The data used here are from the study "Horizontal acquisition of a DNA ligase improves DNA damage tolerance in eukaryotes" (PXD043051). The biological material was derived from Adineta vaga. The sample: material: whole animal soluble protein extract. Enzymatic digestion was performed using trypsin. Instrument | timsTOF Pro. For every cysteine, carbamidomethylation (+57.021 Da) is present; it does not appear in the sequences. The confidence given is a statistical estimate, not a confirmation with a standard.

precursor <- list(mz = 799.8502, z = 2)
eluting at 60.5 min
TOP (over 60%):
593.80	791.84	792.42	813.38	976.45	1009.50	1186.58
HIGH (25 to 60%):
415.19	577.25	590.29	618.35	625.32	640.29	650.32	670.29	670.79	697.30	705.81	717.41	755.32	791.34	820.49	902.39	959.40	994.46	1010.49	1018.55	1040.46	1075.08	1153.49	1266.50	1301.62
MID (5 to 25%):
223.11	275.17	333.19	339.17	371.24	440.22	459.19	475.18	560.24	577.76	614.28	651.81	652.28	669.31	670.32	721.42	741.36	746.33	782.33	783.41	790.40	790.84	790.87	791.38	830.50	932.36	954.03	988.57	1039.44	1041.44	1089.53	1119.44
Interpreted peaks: {"y2+ +WK": 333.19, "y4+ +CF": 640.29, "y5+ +D": 755.32, "y6+ +F": 902.39, "y7+ +H": 1039.44, "y8+ +N": 1153.49, "y8++": 577.25, "y9++ +W": 670.29, "y10++ +A": 705.81, "b5+": 560.24, "b6+ +H": 697.30, "b8+ +FD": 959.40, "b9+ +C": 1119.44, "b10+ +F": 1266.50, "a6+": 669.31, "precursor-H2O++": 790.84, "precursor-NH3++": 791.34, "y9++ isotope": 670.79, "precursor-NH3++ isotope": 791.84}
Peptide candidates:
1. STAWNHFDCFWK: 99%
Error: +5.4 ppm | Measured neutral mass: 1597.686 Da